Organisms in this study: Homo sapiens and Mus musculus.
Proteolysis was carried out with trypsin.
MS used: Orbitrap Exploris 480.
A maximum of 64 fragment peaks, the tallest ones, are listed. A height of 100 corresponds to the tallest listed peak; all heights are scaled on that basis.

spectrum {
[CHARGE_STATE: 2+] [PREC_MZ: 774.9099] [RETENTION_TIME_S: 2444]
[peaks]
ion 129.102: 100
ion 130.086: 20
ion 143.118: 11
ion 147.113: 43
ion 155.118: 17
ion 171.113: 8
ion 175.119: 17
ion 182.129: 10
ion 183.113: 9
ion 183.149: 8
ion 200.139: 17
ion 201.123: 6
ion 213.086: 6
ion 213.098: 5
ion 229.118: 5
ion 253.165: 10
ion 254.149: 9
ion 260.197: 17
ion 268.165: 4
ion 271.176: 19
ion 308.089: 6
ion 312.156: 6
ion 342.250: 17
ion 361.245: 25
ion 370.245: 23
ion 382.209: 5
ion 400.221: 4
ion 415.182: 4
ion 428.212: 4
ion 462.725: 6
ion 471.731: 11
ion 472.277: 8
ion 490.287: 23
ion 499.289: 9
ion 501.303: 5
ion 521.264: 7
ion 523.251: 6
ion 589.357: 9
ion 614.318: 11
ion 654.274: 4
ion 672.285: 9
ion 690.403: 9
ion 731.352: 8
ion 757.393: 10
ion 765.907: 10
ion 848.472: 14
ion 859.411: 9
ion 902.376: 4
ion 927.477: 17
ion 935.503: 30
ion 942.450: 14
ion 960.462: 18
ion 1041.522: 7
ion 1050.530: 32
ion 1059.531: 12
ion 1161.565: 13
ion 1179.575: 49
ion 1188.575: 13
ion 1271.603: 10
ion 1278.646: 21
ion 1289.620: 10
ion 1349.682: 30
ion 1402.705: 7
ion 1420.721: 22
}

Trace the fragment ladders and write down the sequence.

The neutral mass is 1547.805 Da for the 2+ precursor at m/z 774.9099.

y ions in order from the C-terminus, measured from water plus a proton (19.018):
y1 147.113: +128.095 = K
y2 260.197: +113.084 = L/I
y3 361.245: +101.048 = T
y4 490.287: +129.042 = E
y5 589.357: +99.070 = V
y6 690.403: +101.046 = T
y8 848.472: +158.069 = a gap that fits A + S, or G + T (order open)
y9 935.503: +87.031 = S
y10 1050.530: +115.027 = D
y11 1179.575: +129.045 = E
y12 1278.646: +99.071 = V
y13 1349.682: +71.036 = A
y14 1420.721: +71.039 = A
MH+ exceeds the last y ion by 128.09, corresponding to K

b ions, from the N-terminus, starting at a proton (1.007):
b2 200.139: +199.132 = a gap that fits A + K (order open)
b3 271.176: +71.037 = A
b4 370.245: +99.069 = V
b5 499.289: +129.044 = E
b6 614.318: +115.029 = D
b 859.411: +245.093 = a gap that fits M + N (order open)
b 960.462: +101.051 = T
b 1059.531: +99.069 = V
b 1188.575: +129.044 = E
b 1289.620: +101.045 = T
b 1402.705: +113.085 = L/I
From the last b ion to the whole peptide (MH+, less water): 128.10 = K

Putting the steps together: KAAVEDS<158.069>TVETLK. This is not a full sequence. Each L may be isoleucine.

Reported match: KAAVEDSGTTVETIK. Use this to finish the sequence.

158.069 = GT (calculated 158.069)
Peptide mass: 1547.804 Da (calculated).

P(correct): 99%
Peaks accounted for: y1-H2O+ 129.10 | y11+ 1179.58 | y1+ 147.11 | y10+ 1050.53 | y13+ 1349.68 | y9+ 935.50 | y3+ 361.25 | b4+ 370.25 | y4+ 490.29 | y14+ 1420.72 | y12+ 1278.65 | y1-NH3+ 130.09 | b3+ 271.18 | b10+ 960.46 | b2+ 200.14 | a4+ 342.25 | y2+ 260.20 | b10-H2O+ 942.45 | y8+ 848.47 | b12+ 1188.58 | y11-H2O+ 1161.57 | b11+ 1059.53 | int. AV-CO 143.12 | b6+ 614.32 | b10-H2O++ 471.73 | b2-H2O+ 182.13 | precursor-H2O++ 765.91 | b13+ 1289.62 | b13-H2O+ 1271.60 | b3-H2O+ 253.17 | y5+ 589.36 | b2-NH3+ 183.11 | b9+ 859.41 | y6+ 690.40 | b5+ 499.29 | b3-NH3+ 254.15 | y4-H2O+ 472.28 | int. AV 171.11 | b14+ 1402.71 | b11-H2O++ 521.26 | b11-H2O+ 1041.52 | int. TV 201.12 | int. VE 229.12 | int. AVED 415.18